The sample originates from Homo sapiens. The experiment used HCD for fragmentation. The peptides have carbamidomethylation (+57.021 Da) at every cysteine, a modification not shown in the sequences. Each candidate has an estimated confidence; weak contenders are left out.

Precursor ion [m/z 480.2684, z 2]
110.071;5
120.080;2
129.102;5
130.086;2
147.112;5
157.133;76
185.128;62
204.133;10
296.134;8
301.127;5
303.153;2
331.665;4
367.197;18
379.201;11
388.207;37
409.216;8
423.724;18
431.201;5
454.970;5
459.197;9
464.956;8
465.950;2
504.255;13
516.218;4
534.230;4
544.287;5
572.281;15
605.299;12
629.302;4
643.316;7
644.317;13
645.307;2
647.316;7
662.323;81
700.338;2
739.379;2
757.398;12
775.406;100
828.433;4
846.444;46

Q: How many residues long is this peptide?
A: Length: 9 residues.

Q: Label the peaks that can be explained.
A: 147.112 y1, 204.133 y2, 367.197 y3, 504.255 y4, 605.299 y5, 303.153 y5 2+, 662.323 y6, 331.665 y6 2+, 775.406 y7, 388.207 y7 2+, 846.444 y8, 423.724 y8 2+, 185.128 b2, 129.102 y1-H2O, 130.086 y1-NH3, 644.317 y6-H2O, 757.398 y7-H2O, 379.201 y7-H2O 2+, 828.433 y8-H2O, 157.133 a2, 296.134 int GTH, 301.127 int HY, 409.216 int LGTH, 459.197 int GTHY, 110.071 imm. H

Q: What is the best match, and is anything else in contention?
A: LALGTHYGK (prob. 99%)

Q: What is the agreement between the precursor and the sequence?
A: Expected m/z 480.2691; deviation -1.4 ppm.